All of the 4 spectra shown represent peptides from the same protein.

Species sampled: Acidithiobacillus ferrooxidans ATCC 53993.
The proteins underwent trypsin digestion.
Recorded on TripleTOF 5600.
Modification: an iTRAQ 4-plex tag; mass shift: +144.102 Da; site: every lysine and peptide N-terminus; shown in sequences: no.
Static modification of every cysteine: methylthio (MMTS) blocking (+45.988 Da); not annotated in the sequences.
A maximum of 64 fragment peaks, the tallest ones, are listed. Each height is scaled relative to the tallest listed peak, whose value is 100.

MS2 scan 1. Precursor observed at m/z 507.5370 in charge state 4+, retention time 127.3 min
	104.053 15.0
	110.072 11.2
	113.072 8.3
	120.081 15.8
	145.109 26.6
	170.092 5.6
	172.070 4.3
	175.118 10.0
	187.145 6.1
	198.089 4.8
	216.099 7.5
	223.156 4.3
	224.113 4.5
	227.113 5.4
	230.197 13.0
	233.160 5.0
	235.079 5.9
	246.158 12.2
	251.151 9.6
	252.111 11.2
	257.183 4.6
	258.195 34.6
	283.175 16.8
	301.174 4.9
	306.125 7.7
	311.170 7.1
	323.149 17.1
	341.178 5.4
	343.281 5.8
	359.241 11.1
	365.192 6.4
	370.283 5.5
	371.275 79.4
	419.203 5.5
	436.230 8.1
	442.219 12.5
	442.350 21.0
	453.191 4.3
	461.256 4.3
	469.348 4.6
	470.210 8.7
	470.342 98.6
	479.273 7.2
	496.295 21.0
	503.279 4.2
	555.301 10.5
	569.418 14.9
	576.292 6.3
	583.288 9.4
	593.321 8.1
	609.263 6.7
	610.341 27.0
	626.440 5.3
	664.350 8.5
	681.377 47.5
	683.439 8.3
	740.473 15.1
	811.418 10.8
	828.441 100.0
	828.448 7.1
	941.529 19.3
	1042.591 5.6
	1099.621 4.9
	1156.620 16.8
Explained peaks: 104.053 M immonium | 110.072 H immonium | 120.081 F immonium | 145.109 intact tag | 172.070 internal GGG | 175.118 y1+ | 198.089 internal GGT-H2O | 216.099 internal GGT | 223.156 internal HL-CO | 224.113 internal NH-CO | 230.197 a1+ | 246.158 y2+ | 251.151 internal HL | 252.111 internal NH | 258.195 b1+ | 343.281 a2+ | 359.241 y3+ | 365.192 internal NHL | 371.275 b2+ | 436.230 internal ANHL | 442.350 a3+ | 470.342 b3+ | 479.273 y4-NH3+ | 496.295 y4+ | 503.279 p-NH3++++ | 569.418 b4+ | 593.321 y5-NH3+ | 610.341 y5+ | 626.440 b5+ | 664.350 y6-NH3+ | 681.377 y6+ | 740.473 b7+ | 811.418 y7-NH3+ | 828.448 y7+ | 941.529 y8+ | 1042.591 y9+ | 1099.621 y10+ | 1156.620 y11+
Candidates, best first:
1. ILVVGGGMGGTIFANHLAR (firm, 99%)

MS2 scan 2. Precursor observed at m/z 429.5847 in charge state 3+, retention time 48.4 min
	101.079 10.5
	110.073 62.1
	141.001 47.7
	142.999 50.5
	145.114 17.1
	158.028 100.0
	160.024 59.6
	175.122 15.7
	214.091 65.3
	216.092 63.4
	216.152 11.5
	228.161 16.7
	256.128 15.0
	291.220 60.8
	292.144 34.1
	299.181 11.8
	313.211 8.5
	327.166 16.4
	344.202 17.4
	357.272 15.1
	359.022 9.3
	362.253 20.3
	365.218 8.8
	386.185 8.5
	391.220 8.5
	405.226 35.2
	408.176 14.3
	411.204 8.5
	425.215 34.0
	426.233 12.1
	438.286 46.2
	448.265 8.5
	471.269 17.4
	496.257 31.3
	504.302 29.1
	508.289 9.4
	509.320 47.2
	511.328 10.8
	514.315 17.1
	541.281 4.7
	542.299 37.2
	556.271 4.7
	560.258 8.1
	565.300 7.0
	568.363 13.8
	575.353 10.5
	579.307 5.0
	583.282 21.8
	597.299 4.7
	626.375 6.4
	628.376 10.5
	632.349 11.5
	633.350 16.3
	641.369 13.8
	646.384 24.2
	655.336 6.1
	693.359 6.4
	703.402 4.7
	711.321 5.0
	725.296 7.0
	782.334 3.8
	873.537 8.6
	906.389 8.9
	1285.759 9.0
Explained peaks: 110.073 H immonium | 256.128 internal PTG | 291.220 y1+ | 327.166 internal PTGA | 426.233 internal PTGAV | 438.286 y2+ | 471.269 b4+ | 509.320 y3+ | 542.299 b5+ | 641.369 b6+ | 646.384 y4+
Candidates, best first:
1. APTGAVHAFK (firm, 99%)

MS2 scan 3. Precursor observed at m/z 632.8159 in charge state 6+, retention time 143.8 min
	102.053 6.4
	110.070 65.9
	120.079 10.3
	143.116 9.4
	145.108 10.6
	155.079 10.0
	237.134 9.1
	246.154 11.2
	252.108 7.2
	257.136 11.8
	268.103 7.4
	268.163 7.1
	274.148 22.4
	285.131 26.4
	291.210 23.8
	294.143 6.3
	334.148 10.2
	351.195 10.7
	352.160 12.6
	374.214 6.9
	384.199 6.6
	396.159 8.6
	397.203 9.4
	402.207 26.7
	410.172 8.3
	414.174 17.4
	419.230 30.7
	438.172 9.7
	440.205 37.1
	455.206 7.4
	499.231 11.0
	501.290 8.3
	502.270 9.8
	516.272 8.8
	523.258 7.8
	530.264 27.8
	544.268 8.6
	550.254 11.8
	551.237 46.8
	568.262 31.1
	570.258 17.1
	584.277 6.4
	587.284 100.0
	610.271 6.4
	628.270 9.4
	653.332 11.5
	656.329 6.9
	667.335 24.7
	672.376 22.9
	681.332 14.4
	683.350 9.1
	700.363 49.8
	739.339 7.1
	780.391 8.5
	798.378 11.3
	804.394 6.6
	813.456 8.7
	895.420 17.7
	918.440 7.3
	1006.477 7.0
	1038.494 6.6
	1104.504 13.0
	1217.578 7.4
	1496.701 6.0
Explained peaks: 102.053 E immonium | 110.070 H immonium | 120.079 F immonium | 145.108 intact tag | 155.079 internal PG | 237.134 internal HV | 246.154 a1+ | 252.108 internal NH | 257.136 internal FH-CO | 268.163 internal PGI | 274.148 b1+ | 285.131 internal FH | 291.210 y1+ | 352.160 internal HVD | 374.214 a2+ | 384.199 b2-H2O+ | 397.203 internal LEPG | 402.207 b2+ | 414.174 internal EFH | 438.172 internal ADNH | 440.205 y2+ | 455.206 internal PVEE | 502.270 a3+ | 530.264 b3+ | 544.268 y12+++ | 550.254 y3-H2O+ | 551.237 y3-NH3+ | 568.262 y3+ | 570.258 b4-NH3+ | 587.284 b4+ | 667.335 y4+ | 672.376 a5+ | 681.332 internal PGIEFH | 683.350 b5-NH3+ | 700.363 b5+ | 739.339 internal PVEEFH | 804.394 y5+ | 813.456 b6+ | 918.440 y6+ | 1104.504 y8+ | 1217.578 y9+
Candidates, best first:
1. EQQGLLEPGIEFHVDPVEEFHLADNHVQCK (firm, 99%)

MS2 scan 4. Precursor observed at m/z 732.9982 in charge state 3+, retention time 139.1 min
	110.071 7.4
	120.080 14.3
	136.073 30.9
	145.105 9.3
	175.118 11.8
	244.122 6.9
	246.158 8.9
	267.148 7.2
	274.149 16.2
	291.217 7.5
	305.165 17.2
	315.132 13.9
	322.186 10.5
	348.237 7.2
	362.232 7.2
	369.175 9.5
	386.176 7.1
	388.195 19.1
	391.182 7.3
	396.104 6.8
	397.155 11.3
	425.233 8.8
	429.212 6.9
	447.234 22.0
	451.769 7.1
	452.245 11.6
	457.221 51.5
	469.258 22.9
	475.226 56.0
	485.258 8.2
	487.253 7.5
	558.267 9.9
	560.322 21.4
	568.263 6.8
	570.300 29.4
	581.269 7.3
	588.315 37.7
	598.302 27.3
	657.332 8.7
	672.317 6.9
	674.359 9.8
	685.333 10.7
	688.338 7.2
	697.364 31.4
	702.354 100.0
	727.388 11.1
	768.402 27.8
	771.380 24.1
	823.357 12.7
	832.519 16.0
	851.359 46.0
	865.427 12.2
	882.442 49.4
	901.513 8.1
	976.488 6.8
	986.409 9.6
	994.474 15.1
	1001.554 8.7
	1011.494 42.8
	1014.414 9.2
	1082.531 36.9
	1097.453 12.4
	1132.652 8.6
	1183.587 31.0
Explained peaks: 120.080 F immonium | 136.073 Y immonium | 175.118 y1+ | 246.158 a1+ | 274.149 b1+ | 305.165 y2-NH3+ | 315.132 internal AEN | 322.186 y2+ | 388.195 b2+ | 429.212 internal NSIN | 447.234 a3+ | 457.221 b3-H2O+ | 469.258 y3+ | 475.226 b3+ | 570.300 b4-H2O+ | 581.269 y4-NH3+ | 588.315 b4+ | 598.302 y4+ | 674.359 a5+ | 685.333 b5-NH3+ | 697.364 y5+ | 702.354 b5+ | 768.402 y6+ | 823.357 a6+ | 851.359 b6+ | 865.427 y7-NH3+ | 882.442 y7+ | 994.474 y8-NH3+ | 1011.494 y8+ | 1014.414 b7+ | 1082.531 y9+ | 1097.453 b8-H2O+ | 1183.587 y10+
Candidates, best first:
1. ENSINCYTAENAVEFFR (firm, 99%)

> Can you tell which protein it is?
NAD(P)/FAD-dependent oxidoreductase (DN052_09350, A0A2W1K2S0).

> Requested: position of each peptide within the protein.
ILVVGGGMGGTIFANHLAR (3-21), EQQGLLEPGIEFHVDPVEEFHLADNHVQCK (65-94), ENSINCYTAENAVEFFR (122-138), APTGAVHAFK (355-364).

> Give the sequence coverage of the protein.
20%, that is 76 of 379 residues.